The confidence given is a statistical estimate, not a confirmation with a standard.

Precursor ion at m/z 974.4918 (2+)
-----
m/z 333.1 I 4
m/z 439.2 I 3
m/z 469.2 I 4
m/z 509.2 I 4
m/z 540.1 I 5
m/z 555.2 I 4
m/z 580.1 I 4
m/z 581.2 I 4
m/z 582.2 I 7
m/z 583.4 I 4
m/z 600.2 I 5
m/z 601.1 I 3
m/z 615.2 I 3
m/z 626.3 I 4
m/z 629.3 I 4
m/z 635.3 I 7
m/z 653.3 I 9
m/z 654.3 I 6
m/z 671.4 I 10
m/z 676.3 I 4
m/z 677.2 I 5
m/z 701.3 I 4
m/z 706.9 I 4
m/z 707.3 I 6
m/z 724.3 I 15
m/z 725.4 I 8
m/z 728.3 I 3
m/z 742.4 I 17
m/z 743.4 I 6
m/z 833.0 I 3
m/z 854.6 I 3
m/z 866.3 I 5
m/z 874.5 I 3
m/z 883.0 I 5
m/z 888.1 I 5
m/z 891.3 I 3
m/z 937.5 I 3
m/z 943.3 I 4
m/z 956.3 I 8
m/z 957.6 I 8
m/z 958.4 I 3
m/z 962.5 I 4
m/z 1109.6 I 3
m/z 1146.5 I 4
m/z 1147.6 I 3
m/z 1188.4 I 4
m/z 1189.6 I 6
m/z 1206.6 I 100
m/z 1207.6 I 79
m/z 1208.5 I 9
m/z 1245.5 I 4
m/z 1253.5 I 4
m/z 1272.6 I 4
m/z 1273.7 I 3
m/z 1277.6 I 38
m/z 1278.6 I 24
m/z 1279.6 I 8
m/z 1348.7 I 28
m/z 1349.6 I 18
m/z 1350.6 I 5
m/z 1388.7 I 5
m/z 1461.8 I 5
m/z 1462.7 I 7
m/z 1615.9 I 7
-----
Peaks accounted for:
y(2) +WK 333.1
y(5) +DLD 676.3
y(7) +NF 937.5
y(9) +TA 1109.6
y(10) +P 1206.6
y(11) +A 1277.6
y(12) +A 1348.7
y(13) +L 1461.8
b(7) 600.2
b(8) +A 671.4
b(9) +A 742.4
b(14) 1272.6
b(17) +DLD 1615.9
y(10)-NH3 1189.6
b(6)-H2O 469.2
b(8)-H2O 653.3
b(9)-H2O 724.3
b(9)-H2O M+1 725.4
b(9) M+1 743.4
y(10) M+1 1207.6
b(14) M+1 1273.7
y(11) M+1 1278.6
y(12) M+1 1349.6
Top candidate: LAASGSLAAPTANFDLDWK - fairly confident, 90%
Theoretical neutral mass: 1946.9738 Da
Error: -2.4 ppm
Matched intensity: 68%
Backbone bonds with an ion: 8 of 18
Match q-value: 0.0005
Protein: Filamentous hemagglutinin adherence factor (HLI17_23950, A0A7Y2R8T3)
Protein positions: 996-1014
Measured neutral mass: 1946.969 Da

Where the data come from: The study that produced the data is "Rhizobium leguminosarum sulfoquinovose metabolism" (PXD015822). Biological source: Rhizobium cf. leguminosarum. Experimental condition: material: whole cell lysate; treatment: sulfoquinovose. Proteolysis: trypsin. How were the spectra acquired? On LTQ Orbitrap Elite, using CID. Low-resolution MS/MS; allow 0.5 m/z on fragment masses.